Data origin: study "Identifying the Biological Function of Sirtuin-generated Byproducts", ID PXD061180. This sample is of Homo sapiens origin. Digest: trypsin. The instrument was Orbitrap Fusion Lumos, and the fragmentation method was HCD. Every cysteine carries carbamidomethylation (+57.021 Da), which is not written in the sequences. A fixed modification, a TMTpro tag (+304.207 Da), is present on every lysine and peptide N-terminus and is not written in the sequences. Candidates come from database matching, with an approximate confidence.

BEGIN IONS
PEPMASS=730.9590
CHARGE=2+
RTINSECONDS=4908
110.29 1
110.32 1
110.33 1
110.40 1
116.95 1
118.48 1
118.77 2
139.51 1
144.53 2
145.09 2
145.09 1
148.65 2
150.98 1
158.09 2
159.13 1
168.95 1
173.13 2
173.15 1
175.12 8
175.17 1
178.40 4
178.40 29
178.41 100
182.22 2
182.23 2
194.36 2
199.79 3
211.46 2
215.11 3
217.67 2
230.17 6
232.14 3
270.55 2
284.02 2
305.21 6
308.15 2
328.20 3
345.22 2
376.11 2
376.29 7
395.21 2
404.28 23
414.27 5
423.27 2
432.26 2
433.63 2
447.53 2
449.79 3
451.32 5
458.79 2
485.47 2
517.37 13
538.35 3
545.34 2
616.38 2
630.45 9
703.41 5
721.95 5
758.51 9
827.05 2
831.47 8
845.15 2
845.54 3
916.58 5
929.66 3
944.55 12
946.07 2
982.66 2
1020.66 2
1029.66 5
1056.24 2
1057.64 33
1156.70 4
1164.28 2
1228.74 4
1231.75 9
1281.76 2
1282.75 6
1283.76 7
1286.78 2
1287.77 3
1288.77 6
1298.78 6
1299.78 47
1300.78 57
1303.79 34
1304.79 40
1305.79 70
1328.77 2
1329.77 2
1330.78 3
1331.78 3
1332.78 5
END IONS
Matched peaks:
158.09,y1-NH3
175.12,y1
215.11,y2-NH3
232.14,y2
305.21,cleaved tag
328.20,y3-NH3
345.22,y3
376.29,a1
404.28,b1
432.26,y4
517.37,b2
545.34,y5
616.38,y6
630.45,b3
703.41,y7
721.95,prec-H2O++
758.51,b4
831.47,y8
845.54,b5
916.58,b6
944.55,y9
1029.66,b7
1057.64,y10
Hits:
1. VLLQSALSLGR | 0.99
Mods: only the fixed ones
Chemical formula: C59[13C]7H118N16[15N]2O18
Explained intensity: 24%
Bond coverage: 10 of 10
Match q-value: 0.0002
Organism: Homo sapiens
Neutral mass: 1459.903 Da
Stretches of unproven order: none